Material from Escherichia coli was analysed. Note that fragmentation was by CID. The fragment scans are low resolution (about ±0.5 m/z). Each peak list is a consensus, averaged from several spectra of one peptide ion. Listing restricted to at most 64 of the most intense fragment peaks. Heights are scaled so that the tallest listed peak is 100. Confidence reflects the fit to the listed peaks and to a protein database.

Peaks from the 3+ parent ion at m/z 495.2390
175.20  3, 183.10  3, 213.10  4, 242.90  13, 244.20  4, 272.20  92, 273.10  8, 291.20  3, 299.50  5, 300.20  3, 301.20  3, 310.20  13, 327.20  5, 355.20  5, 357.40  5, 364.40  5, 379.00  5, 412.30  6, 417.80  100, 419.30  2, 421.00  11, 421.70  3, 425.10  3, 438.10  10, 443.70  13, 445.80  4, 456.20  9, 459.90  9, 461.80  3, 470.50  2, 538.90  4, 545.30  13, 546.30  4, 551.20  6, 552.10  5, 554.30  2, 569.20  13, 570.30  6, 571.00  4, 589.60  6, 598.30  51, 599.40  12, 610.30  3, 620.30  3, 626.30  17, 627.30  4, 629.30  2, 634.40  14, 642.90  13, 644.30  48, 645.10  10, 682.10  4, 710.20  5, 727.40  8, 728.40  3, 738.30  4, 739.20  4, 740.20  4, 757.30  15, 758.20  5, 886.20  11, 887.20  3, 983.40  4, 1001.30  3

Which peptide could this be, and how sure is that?
AQTDEVLENPDPR
Conf.: 0.99
Alternative assignments: none close

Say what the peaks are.
272.20 y2 | 598.30 y5 | 644.30 b6 | 626.30 b6-H2O | 757.30 b7 | 642.90 y11 2+ | 242.90 y4 2+ | 443.70 b8 2+ | 545.30 b5 | 599.40 y5 isotope | 886.20 b8 | 421.00 y7 2+ | 727.40 y6 | 364.40 y6 2+ | 758.20 b7 isotope | 546.30 b5 isotope | 887.20 b8 isotope | 301.20 b3 | 175.20 y1 | 183.10 b2-NH3 | 728.40 y6 isotope | 470.50 y8 2+

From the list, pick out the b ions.
b3, b5, b6, b7 and b8.